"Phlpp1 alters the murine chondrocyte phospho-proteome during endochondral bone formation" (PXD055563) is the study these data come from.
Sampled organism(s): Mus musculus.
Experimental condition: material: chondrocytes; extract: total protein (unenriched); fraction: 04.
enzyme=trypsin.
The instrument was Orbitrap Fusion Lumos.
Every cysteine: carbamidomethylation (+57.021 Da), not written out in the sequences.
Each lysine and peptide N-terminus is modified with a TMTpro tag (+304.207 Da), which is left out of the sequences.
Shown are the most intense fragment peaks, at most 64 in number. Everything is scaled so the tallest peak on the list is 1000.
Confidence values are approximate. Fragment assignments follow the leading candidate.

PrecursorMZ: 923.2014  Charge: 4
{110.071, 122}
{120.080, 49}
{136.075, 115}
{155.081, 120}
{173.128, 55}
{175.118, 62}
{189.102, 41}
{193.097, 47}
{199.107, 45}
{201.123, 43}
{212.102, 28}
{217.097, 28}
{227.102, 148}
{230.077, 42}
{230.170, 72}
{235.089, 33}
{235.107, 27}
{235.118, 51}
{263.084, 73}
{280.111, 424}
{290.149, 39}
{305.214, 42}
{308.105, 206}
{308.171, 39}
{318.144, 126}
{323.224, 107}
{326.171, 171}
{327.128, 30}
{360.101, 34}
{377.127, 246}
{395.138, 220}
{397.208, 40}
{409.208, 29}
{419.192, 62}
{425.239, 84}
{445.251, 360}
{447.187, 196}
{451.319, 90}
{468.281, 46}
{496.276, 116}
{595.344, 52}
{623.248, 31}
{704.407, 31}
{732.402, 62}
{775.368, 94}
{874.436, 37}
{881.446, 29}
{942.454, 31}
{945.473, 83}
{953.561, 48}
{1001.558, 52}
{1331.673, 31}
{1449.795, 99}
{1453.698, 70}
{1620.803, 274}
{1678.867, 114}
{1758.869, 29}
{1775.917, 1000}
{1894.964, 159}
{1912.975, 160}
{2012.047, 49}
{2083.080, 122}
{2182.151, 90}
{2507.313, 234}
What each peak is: 175.118 -> y1, 445.251 -> y4, 775.368 -> y8, 874.436 -> y9, 945.473 -> y10, 1453.698 -> y16-H2O, 110.071 -> H immonium, 120.080 -> F immonium, 136.075 -> Y immonium, 305.214 -> tag ion
Best hit: CFSIDNPGYEPEVVAVHPGGDTVAVGGTDGNVR
Confidence: 60%
Measured neutral mass: 3688.776 Da